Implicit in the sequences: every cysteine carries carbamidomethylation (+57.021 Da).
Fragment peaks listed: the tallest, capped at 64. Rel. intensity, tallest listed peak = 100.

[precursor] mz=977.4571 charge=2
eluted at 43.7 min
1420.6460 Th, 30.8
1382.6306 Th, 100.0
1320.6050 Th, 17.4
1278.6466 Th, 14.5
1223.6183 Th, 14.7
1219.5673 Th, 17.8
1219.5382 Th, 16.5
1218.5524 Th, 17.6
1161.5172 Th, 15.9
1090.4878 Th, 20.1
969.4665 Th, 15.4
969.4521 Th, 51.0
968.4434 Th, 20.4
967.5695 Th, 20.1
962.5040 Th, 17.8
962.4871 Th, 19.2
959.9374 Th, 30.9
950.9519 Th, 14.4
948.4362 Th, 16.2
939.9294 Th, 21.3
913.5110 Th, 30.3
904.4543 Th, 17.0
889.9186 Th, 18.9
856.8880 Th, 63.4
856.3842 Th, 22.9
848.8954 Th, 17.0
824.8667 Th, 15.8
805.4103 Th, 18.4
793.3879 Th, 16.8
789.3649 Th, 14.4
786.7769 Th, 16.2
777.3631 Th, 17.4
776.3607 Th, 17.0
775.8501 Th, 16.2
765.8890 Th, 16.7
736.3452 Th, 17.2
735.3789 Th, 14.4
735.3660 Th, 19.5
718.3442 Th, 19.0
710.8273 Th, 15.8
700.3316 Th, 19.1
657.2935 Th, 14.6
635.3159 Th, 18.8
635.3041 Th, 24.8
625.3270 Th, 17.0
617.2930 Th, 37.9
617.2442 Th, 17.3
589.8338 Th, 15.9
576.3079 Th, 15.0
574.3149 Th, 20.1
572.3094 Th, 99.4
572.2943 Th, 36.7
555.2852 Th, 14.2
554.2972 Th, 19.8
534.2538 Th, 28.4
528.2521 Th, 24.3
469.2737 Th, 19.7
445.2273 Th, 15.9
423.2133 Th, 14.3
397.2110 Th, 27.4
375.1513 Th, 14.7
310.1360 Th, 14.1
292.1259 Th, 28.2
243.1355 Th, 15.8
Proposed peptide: EIYQTTGATNFAEMYSK 0.99
Matched intensity: 27%
Assignments: {"617.2930": "b(5)-H2O", "1420.6460": "y(13)", "534.2538": "b(4)", "397.2110": "y(3)", "635.3041": "b(5)", "528.2521": "y(4)", "856.3842": "y(15) 2+", "968.4434": "precursor-H2O 2+", "1090.4878": "y(9)", "718.3442": "b(6)-H2O", "1218.5524": "y(11)", "736.3452": "b(6)", "776.3607": "b(7)-NH3", "793.3879": "b(7)", "948.4362": "b(9)-NH3", "1161.5172": "y(10)", "243.1355": "b(2)", "710.8273": "y(13) 2+", "657.2935": "y(5)"}

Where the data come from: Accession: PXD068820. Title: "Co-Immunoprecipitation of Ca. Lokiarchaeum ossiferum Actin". The sample under study is from Candidatus Lokiarchaeum ossiferum. Recorded for this sample: material: formaldehyde-crosslinked cell lysate; treatment: IgG beads (control); extract: immunoprecipitation, on-bead digest. Proteolysis was carried out with trypsin. Acquisition instrument: timsTOF HT.